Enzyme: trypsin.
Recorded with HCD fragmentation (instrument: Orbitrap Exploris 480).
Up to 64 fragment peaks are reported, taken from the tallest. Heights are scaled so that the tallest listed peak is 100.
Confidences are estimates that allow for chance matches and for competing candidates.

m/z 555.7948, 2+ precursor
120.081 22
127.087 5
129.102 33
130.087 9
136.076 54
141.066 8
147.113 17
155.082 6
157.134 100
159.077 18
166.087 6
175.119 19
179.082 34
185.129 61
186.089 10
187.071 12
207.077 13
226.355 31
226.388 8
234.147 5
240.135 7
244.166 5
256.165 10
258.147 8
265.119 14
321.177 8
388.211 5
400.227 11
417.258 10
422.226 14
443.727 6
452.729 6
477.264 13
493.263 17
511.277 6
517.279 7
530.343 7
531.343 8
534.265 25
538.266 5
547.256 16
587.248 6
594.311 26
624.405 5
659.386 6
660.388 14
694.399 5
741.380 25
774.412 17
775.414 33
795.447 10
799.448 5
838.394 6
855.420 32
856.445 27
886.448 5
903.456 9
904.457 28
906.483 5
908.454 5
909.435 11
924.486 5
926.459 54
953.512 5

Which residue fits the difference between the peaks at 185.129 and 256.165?
The spacing of 71.036 matches alanine (A), whose residue mass is 71.037.

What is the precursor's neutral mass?
M = (m/z − 1.00728) × 2 = 1109.575 Da.

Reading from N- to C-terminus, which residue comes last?
K, lysine.

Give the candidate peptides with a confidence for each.
1) ALANFTATSSK (almost certain, 99%)

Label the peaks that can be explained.
120.081 = Imm-F | 129.102 = y1-H2O | 130.087 = y1-NH3 | 147.113 = y1 | 157.134 = a2 | 185.129 = b2 | 186.089 = int. AN | 234.147 = y2 | 256.165 = b3 | 321.177 = y3 | 422.226 = y4 | 493.263 = y5 | 511.277 = y10-H2O++ | 517.279 = b5 | 594.311 = y6 | 741.380 = y7 | 838.394 = y8-NH3 | 855.420 = y8 | 908.454 = y9-H2O | 909.435 = y9-NH3 | 926.459 = y9

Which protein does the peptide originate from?
Prolactin receptor (PRLR, P16471), residues 591 to 601.

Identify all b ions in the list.
b2, b3 and b5.

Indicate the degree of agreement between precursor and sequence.
The theoretical m/z is 555.7931, which gives an error of +3.0 ppm.

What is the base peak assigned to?
Peak m/z 157.134 -> a2: the first 2 residues (AL), charge 1+, minus CO.